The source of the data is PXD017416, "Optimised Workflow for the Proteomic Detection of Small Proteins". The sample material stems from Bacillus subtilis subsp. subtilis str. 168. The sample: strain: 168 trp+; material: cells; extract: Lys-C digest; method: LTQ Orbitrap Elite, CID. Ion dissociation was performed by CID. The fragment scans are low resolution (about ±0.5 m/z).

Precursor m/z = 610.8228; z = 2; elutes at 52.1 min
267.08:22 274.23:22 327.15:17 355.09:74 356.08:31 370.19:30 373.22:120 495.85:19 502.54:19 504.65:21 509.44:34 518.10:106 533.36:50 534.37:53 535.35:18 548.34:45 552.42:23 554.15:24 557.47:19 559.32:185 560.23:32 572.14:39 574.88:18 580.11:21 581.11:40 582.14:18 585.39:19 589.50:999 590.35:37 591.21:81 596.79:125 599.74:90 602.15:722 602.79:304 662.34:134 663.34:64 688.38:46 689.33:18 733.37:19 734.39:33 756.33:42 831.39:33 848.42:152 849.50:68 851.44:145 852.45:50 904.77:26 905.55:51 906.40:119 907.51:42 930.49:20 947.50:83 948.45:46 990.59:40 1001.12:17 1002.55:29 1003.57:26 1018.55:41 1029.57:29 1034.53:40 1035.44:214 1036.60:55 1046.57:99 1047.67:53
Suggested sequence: [Carbamyl]-GIRYEGEVVR
Chance of being right: 75%
Next best: none
Measured neutral mass: 1219.631 Da
Marked peaks: y2 274.23 | y3 373.22 | y5 559.32 | y6 688.38 | y7 851.44 | b3 370.19 | b4 533.36 | b5 662.34 | b7 848.42 | b8 947.50 | b9 1046.57 | y8-NH3 990.59 | b7-NH3 831.39 | b8-NH3 930.49 | b9-NH3 1029.57 | a9 1018.55 | precursor-H2O++ 602.15 | precursor-NH3++ 602.79 | y5 isotope 560.23 | b5 isotope 663.34 | y6 isotope 689.33 | b7 isotope 849.50 | y7 isotope 852.45 | b8 isotope 948.45 | b9 isotope 1047.67